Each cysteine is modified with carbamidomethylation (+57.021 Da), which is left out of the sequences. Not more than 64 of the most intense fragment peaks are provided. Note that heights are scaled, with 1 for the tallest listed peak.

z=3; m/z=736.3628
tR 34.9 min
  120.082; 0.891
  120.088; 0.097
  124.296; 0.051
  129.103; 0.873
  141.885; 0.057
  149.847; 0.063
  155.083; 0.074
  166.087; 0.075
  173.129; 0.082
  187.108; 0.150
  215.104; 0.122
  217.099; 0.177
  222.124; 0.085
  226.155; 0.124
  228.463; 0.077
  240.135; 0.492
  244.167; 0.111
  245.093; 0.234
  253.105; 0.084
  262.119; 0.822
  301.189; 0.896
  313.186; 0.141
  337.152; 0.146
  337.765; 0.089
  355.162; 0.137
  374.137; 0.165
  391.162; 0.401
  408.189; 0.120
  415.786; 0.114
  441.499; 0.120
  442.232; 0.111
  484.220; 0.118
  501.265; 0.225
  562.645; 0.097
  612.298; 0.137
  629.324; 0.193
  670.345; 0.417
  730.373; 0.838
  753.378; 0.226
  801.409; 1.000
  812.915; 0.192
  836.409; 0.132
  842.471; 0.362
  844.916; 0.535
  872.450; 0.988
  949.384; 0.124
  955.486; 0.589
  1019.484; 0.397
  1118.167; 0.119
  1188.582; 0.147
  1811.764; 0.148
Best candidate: FNEKPSKEEVM[Oxidation]AATQAEGPK (prob. 99%)
Modifications: oxidation on M11
Matched intensity: 76%
Organism: Homo sapiens
Precursor neutral mass: 2206.067 Da
Matched peaks:
| m/z | ion |
|---|---|
| 120.082 | F immonium |
| 129.103 | y1-H2O |
| 155.083 | internal GP |
| 226.155 | y2-H2O |
| 244.167 | y2 |
| 245.093 | b2-NH3 |
| 262.119 | b2 |
| 301.189 | y3 |
| 313.186 | internal KPS |
| 355.162 | internal AEGP |
| 374.137 | b3-NH3 |
| 391.162 | b3 |
| 442.232 | internal EKPS |
| 501.265 | y5 |
| 612.298 | y6-NH3 |
| 629.324 | y6 |
| 670.345 | internal PSKEEV |
| 730.373 | y7 |
| 801.409 | y8 |
| 812.915 | y16-CH4SO++ |
| 836.409 | y16-NH3++ |
| 844.916 | y16++ |
| 872.450 | y9 |
| 955.486 | y10-CH4SO |
| 1019.484 | y10 |
| 1188.582 | b10 |

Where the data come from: Source species: Homo sapiens. Peptide fragmentation: HCD.